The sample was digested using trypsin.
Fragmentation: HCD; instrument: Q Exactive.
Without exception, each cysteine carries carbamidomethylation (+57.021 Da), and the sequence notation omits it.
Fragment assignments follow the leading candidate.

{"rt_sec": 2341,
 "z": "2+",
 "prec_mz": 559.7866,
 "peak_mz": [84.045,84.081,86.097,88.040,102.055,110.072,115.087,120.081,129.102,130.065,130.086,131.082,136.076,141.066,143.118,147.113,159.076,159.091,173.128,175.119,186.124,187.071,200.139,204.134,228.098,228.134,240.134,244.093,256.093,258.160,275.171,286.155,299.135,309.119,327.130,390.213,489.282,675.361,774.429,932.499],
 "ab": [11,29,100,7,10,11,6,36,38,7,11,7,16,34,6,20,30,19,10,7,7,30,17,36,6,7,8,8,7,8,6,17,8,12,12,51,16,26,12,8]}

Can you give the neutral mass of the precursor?
1117.559 Da, i.e. (m/z − 1.00728) × 2.

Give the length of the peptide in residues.
Length: 10 residues.

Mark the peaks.
imm. K-NH3	84.081
imm. D	88.040
y1-H2O	129.102
y1-NH3	130.086
y1	147.113
a2	159.076
imm. W	159.091
y2-H2O	186.124
b2	187.071
y2	204.134
b3	244.093
b4-H2O	327.130
y3	390.213
y4	489.282
y5	675.361
y6	774.429
y8	932.499

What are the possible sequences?
ADGTVWVWGK
Assignment confidence: confident

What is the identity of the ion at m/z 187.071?
m/z 187.071 is labelled b2, which refers to the first 2 residues (AD), charge 1+.